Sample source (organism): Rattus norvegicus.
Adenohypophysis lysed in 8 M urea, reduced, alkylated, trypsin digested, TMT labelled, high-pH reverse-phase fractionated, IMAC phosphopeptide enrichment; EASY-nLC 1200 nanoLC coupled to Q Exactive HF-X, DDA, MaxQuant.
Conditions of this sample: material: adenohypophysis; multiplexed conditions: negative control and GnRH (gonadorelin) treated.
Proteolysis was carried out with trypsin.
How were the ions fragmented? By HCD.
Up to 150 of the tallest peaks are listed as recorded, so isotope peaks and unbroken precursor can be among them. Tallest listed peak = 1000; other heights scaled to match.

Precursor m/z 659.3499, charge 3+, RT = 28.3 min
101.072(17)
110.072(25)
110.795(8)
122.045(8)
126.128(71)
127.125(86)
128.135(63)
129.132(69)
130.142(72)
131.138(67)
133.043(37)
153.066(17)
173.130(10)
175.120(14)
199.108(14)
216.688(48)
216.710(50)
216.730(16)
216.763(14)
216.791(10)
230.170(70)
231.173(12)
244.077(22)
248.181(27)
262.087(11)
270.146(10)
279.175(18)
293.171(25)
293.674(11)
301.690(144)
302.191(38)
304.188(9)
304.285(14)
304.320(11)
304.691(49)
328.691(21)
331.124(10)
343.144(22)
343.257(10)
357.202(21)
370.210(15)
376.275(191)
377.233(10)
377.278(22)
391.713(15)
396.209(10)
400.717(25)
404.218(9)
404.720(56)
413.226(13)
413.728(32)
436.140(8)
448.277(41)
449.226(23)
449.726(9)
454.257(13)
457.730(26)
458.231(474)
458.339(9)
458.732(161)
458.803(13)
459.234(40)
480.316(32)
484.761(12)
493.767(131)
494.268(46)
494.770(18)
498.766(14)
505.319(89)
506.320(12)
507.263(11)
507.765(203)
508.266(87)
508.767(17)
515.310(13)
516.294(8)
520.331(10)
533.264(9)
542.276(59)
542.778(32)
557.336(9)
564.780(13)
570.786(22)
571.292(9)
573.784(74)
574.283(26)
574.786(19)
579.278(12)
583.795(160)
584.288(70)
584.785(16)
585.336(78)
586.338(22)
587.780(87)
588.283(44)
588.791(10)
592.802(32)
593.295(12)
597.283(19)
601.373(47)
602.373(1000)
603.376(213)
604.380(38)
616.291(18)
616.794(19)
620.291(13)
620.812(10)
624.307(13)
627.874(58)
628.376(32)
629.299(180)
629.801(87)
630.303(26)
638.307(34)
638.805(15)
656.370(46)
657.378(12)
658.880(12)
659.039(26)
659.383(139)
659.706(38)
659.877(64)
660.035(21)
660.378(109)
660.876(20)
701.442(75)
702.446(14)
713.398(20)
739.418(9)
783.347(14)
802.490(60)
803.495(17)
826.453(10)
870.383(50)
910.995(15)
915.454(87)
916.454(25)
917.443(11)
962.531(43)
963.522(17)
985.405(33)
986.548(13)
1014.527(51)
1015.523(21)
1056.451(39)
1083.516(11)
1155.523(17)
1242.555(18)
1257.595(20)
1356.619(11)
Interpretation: (+229.16)-FAHAGSDVC(+57.02)TVPEK(+229.16) (0.99)
Molecular formula: C81[13C]8H140N20[15N]2O26S
Precursor error: +2.0 ppm
Explained intensity: 66%
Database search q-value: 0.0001
Protein: Lys-63-specific deubiquitinase BRCC36 (Brcc3, B2RYM5)
Protein positions: 52-65
Species: Rattus norvegicus
Neutral mass: 1975.028 Da
Fragment ions: Imm-H 110.072; tag reporter 126.128; tag reporter 127.125; tag reporter 128.135; tag reporter 129.132; tag reporter 130.142; tag reporter 131.138; Imm-C(cam) 133.043; cleaved tag 230.170; cleaved tag isotope 231.173; int C(+57.02)T-H2O 244.077; int C(+57.02)T 262.087; b3++ 293.171; b3++ isotope 293.674; y3++ 301.690; y3++ isotope 302.191; b4++ 328.691; int AGSD 331.124; b5++ 357.202; y1 376.275; y1 isotope 377.278; b6-H2O++ 391.713; b6++ 400.717; b2 448.277; b7-H2O++ 449.226; b7-H2O++ isotope 449.726; b7++ 458.231; b7++ isotope 458.732; b7++ 2nd isotope 459.234; b8-H2O++ 498.766; y2 505.319; y2 isotope 506.320; b8++ 507.765; b8++ isotope 508.266; b8++ 2nd isotope 508.767; a3 557.336; b3 585.336; b3 isotope 586.338; b9++ 587.780; b9++ isotope 588.283; y3 602.373; y3 isotope 603.376; y3 2nd isotope 604.380; a4 628.376; b10-H2O++ 629.299; b10-H2O++ isotope 629.801; b10-H2O++ 2nd isotope 630.303; b10++ 638.307; b10++ isotope 638.805; b4 656.370; b4 isotope 657.378; y4 701.442; y4 isotope 702.446; b5 713.398; y5 802.490; y5 isotope 803.495; b7 915.454; b7 isotope 916.454; y6 962.531; b8 1014.527; b8 isotope 1015.523; b10-H2O 1257.595